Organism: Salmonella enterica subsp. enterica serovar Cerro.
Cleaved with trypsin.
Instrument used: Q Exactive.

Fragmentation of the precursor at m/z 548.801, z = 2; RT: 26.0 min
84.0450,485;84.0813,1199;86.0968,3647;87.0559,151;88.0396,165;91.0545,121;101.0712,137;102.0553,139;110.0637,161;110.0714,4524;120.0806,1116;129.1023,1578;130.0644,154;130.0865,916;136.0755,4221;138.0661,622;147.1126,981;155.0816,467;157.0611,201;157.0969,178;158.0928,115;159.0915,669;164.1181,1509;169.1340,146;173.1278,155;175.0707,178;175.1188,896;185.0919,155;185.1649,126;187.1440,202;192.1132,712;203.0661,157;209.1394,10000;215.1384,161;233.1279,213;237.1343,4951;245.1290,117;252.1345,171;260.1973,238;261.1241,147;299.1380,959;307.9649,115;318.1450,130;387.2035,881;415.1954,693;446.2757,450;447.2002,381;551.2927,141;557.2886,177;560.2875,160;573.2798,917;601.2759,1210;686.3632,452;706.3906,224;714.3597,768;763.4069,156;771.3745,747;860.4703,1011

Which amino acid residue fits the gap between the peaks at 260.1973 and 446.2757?
The spacing of 186.0784 matches tryptophan (W), whose residue mass is 186.0793.

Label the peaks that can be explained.
147.11: y1+ +K
260.20: y2+ +L
446.28: y3+ +W
706.39: y5+ +PY
763.41: y6+ +G
860.47: y7+ +P
237.13: b2+ +HV
129.10: y1-H2O+
130.09: y1-NH3+
209.14: a2+
155.08: internal PG
233.13: internal PY-CO
252.13: internal PGP
261.12: internal PY
318.15: internal GPY
415.20: internal PGPY
447.20: internal PYW
560.29: internal PYWL
601.28: internal PGPYW
714.36: internal PGPYWL
84.08: imm(K-NH3)
86.10: imm(L/I)
110.07: imm(H)
136.08: imm(Y)
159.09: imm(W)

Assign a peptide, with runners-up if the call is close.
HVPGPYWLK - 0.99

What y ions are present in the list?
y1, y2, y3, y5, y6 and y7.

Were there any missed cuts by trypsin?
It has none.

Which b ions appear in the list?
b2.